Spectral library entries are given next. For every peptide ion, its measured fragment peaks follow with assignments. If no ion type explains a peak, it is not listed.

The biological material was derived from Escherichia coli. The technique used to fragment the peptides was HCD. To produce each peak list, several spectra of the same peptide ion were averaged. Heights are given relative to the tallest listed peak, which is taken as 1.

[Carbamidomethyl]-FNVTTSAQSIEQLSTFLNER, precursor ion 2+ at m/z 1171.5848
175.1204 0.18 <y1+>
177.1038 0.44 <a1+>
319.1427 1.00 <b2+>
390.2186 0.08 <a3+>
401.1801 0.05 <b3-NH3+>
418.2114 0.75 <b3+>
501.2491 0.08 <b4-H2O+>
519.2607 0.20 <b4+>
531.2933 0.19 <y4+>
602.2968 0.13 <b5-H2O+>
620.3075 0.05 <b5+>
678.3618 0.11 <y5+>
689.3301 0.10 <b6-H2O+>
760.3688 0.13 <b7-H2O+>
779.4075 0.12 <y6+>
866.4433 0.37 <y7+>
979.5267 0.14 <y8+>
1107.5809 0.16 <y9+>
1236.6221 0.30 <y10+>
1237.6428 0.13 <y10+ isotope>
1349.7166 0.11 <y11+>
1350.6990 0.07 <y11+ isotope>
1436.7498 0.29 <y12+>
1564.8053 0.18 <y13+>
1635.8347 0.13 <y14+>
1722.8683 0.18 <y15+>
1823.9246 0.12 <y16+>
1924.9663 0.17 <b17+>
Posterior probability: 99%

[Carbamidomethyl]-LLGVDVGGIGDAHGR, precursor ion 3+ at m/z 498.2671
110.0727 0.08 <imm(H)>
129.1036 0.32 <internal-GV-CO>
129.1145 0.02 <imm(R)>
143.1192 1.00 <a1+>
157.0985 0.12 <internal-GV>
171.1143 0.03 <b1+>
175.1206 0.07 <y1+>
187.1096 0.13 <internal-VD-CO>
209.1068 0.02 <internal-AH>
215.1040 0.03 <internal-VD>
232.1422 0.06 <y2+>
256.2042 0.48 <a2+>
270.1847 0.02 <internal-LGV>
284.1997 0.05 <b2+>
341.2229 0.05 <b3+>
363.1907 0.02 <y7++>
369.2031 0.06 <y3+>
385.2107 0.04 <internal-LGVD>
420.2128 0.05 <y9++>
440.2399 0.20 <y4+>
595.2667 0.03 <y6-NH3+>
612.2892 0.34 <y6+>
693.3999 0.02 <b7-H2O+>
725.3757 0.06 <y7+>
782.3965 0.10 <y8+>
822.3914 0.02 <y9-NH3+>
839.4185 0.39 <y9+>
938.4790 0.04 <y10+>
1053.5129 0.05 <y11+>
Posterior probability: 99%

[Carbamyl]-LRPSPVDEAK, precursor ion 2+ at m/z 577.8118
102.0552 0.19 <imm(E)>
129.1023 0.91 <a1+>
130.0863 0.42 <y1-NH3+>
147.1127 0.72 <y1+>
157.0975 0.10 <b1+>
200.1391 0.13 <y2-H2O+>
201.1238 0.06 <y2-NH3+>
218.1499 0.74 <y2+>
245.0764 0.13 <internal-DE>
288.6655 0.05 <b5-H2O++>
297.6711 0.04 <b5++>
312.1595 0.13 <internal-PVD>
313.1958 0.28 <b2+>
329.1819 0.31 <y3-H2O+>
347.1921 0.21 <y3+>
421.7164 0.05 <y8++>
462.2196 0.10 <y4+>
496.2362 0.09 <internal-PSPVD>
497.2859 0.16 <b4+>
568.8065 0.05 <prec-H2O++>
569.2993 0.20 <prec-NH3++>
625.2853 0.04 <internal-PSPVDE>
658.3408 0.10 <y6+>
665.4097 0.12 <a6+>
693.4034 0.21 <b6+>
808.4309 1.00 <b7+>
842.4227 0.21 <y8+>
909.4780 0.13 <a8+>
920.4496 0.09 <b8-NH3+>
937.4743 0.77 <b8+>
980.5121 0.15 <y9-H2O+>
991.4857 0.04 <b9-NH3+>
1008.5113 0.27 <b9+>
Posterior probability: 99%

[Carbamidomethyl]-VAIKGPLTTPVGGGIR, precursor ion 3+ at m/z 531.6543
127.0879 0.04 <internal-GP-CO>
129.1035 1.00 <a1+>
143.1189 0.10 <internal-GI-CO>
155.0827 0.08 <internal-GP>
157.1348 0.07 <internal-AI-CO>
169.1350 0.37 <internal-PV-CO>
171.1145 0.07 <internal-GI>
175.1213 0.14 <y1+>
185.1296 0.04 <internal-AI>
197.1299 0.17 <internal-PV>
200.1411 0.58 <a2+>
215.1404 0.03 <internal-LT>
228.1362 0.46 <b2+>
242.1878 0.03 <internal-IK>
268.1687 0.05 <internal-GPL>
328.2009 0.17 <y7++>
341.2233 0.09 <b3+>
369.2171 0.04 <internal-GPLT>
396.2642 0.06 <internal-IKGP>
402.2484 0.07 <y4+>
459.2714 0.73 <y5+>
558.3401 0.32 <y6+>
638.3682 0.04 <y7-NH3+>
655.3940 0.96 <y7+>
736.4780 0.03 <b7+>
756.4430 0.08 <y8+>
857.4872 0.06 <y9+>
1124.6460 0.06 <y12+>
Posterior probability: 98%